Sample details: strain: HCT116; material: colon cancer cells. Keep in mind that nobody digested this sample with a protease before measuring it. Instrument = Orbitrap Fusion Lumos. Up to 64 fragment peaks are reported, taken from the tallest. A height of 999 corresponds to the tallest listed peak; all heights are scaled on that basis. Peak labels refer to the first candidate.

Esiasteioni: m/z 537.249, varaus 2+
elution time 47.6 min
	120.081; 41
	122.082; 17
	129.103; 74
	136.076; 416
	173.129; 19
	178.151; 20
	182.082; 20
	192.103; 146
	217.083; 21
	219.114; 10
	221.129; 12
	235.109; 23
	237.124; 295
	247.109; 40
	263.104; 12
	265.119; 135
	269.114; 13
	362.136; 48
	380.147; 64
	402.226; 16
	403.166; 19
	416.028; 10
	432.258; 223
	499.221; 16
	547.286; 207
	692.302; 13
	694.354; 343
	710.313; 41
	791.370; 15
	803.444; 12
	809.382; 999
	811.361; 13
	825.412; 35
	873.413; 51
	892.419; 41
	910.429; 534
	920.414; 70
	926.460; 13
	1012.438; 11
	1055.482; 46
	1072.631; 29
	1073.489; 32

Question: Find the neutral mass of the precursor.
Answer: 1072.483 Da, where the mass equals 2 times (m/z − 1.00728).

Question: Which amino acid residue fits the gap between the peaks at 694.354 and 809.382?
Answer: Here the gap is 115.028, a match for aspartate (D) with its residue mass of 115.027.

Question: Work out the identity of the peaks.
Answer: y4 = 432.26; y5 +D = 547.29; y6 +F = 694.35; y7 +D = 809.38; y8 +T = 910.43; b2 +YT = 265.12; b3 +D = 380.15; y7-H2O = 791.37; y8-H2O = 892.42; b2-H2O = 247.11; b3-H2O = 362.14; a2 = 237.12; parent = 1073.49; TD internal = 217.08; DF-CO internal = 235.11; DF internal = 263.10; imm F = 120.08; imm Y = 136.08

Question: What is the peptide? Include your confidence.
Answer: YTDFDGTRV
Conf.: near certain, 99%
Close rivals: -